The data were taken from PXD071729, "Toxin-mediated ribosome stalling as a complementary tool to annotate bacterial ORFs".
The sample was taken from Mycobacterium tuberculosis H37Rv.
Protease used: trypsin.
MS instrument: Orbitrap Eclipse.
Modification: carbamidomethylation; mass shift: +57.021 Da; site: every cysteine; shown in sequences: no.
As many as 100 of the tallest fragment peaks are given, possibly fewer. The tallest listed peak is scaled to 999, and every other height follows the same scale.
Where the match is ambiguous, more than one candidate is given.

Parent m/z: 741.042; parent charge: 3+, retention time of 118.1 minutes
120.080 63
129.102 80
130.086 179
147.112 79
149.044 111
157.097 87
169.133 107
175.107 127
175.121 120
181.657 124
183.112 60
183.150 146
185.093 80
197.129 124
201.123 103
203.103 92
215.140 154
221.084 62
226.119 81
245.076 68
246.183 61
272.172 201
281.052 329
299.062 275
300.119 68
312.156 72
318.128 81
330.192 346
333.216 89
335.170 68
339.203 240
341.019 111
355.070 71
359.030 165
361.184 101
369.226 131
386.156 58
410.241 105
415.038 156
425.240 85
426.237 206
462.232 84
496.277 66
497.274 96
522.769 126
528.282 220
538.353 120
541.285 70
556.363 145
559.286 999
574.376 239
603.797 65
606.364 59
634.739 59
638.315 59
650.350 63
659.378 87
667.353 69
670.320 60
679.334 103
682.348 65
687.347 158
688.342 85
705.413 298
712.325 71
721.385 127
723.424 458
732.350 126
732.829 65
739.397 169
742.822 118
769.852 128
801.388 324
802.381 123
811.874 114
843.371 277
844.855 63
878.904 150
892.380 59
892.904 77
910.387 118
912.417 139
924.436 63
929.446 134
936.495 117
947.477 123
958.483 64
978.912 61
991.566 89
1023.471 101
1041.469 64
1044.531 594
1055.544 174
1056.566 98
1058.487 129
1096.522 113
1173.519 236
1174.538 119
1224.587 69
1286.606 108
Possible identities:
1) EISPIQAPVLDEQNQPTGER | very strong
Chemical formula: C94H153N27O35; Theoretical neutral mass: 2220.1022 Da; Explained intensity: 30%; Bonds covered: 11 of 19; Organism: Mycobacterium tuberculosis
Peak identities:
mz,ion
175.121,y1
215.140,a2
312.156,b3-H2O
335.170,y6-H2O²⁺
339.203,int. PIQ
361.184,y3
410.241,int. PIQA
425.240,int. PVLD
426.237,int. SPIQ
462.232,y4
559.286,y5
606.364,int. PIQAPV
650.350,b6-H2O
670.320,y6-NH3
682.348,int. PVLDEQ
687.347,y6
721.385,b7-H2O
739.397,b7
801.388,y7
912.417,y8-NH3
929.446,y8
1041.469,y9-NH3
1058.487,y9
1173.519,y10
1286.606,y11